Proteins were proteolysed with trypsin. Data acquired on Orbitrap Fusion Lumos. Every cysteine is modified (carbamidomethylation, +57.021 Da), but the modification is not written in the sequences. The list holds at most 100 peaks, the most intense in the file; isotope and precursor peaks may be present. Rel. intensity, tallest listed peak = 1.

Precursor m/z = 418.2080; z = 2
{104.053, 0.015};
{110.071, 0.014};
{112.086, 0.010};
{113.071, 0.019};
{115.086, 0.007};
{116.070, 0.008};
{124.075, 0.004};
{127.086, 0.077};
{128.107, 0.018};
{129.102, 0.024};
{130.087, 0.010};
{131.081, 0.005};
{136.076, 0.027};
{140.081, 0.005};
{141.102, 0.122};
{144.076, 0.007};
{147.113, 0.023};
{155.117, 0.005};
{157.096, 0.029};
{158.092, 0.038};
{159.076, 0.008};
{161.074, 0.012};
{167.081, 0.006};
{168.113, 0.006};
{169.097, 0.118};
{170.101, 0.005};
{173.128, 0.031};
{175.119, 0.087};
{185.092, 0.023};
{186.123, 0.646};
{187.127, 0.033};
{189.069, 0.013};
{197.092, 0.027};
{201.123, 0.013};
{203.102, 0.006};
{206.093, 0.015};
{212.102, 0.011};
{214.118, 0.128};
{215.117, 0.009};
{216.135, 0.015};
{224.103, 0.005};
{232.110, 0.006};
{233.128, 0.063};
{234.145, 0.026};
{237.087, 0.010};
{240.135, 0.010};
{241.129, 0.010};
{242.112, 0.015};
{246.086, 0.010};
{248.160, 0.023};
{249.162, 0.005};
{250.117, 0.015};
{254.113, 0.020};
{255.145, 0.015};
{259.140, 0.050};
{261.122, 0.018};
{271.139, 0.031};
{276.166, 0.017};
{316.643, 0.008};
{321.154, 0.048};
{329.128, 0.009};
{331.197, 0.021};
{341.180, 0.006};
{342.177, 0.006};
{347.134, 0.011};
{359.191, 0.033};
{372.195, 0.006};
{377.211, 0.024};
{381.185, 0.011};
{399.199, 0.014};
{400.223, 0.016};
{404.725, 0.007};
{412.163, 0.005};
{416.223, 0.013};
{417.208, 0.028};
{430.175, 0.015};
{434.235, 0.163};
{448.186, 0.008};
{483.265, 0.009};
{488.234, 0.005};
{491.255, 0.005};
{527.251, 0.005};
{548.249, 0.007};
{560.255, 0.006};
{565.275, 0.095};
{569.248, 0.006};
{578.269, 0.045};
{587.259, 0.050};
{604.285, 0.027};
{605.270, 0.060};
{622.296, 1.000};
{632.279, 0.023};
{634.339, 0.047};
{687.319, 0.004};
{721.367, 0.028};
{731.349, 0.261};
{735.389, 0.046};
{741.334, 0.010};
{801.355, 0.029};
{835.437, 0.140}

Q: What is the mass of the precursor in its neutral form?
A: It is 834.401 Da, since (m/z − 1.00728) × 2 gives that value.

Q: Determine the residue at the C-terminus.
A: The residue is arginine (R).

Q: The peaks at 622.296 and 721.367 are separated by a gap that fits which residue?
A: A residue mass of 99.068, that of valine (V), matches the observed gap of 99.071.

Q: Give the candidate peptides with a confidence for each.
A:
#1 NVGMGTTR: confident, 99%

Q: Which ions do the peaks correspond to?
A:
- y1, 175.119
- y2, 276.166
- y3, 377.211
- y4, 434.235
- y5, 565.275
- y6, 622.296
- y7, 721.367
- b2, 214.118
- b3, 271.139
- y1-NH3, 158.092
- y2-NH3, 259.140
- y4-H2O, 416.223
- y5-NH3, 548.249
- y6-H2O, 604.285
- y6-NH3, 605.270
- b2-NH3, 197.092
- b3-NH3, 254.113
- a2, 186.123
- internal VG-CO, 129.102
- internal GT-CO, 131.081
- internal VG, 157.096
- internal GT, 159.076
- internal GM-CO, 161.074
- internal TT-H2O, 185.092
- internal GM, 189.069
- internal TT, 203.102
- immonium M, 104.053
- immonium R-NH3, 112.086
- a2 13C, 187.127

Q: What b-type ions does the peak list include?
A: b2 and b3.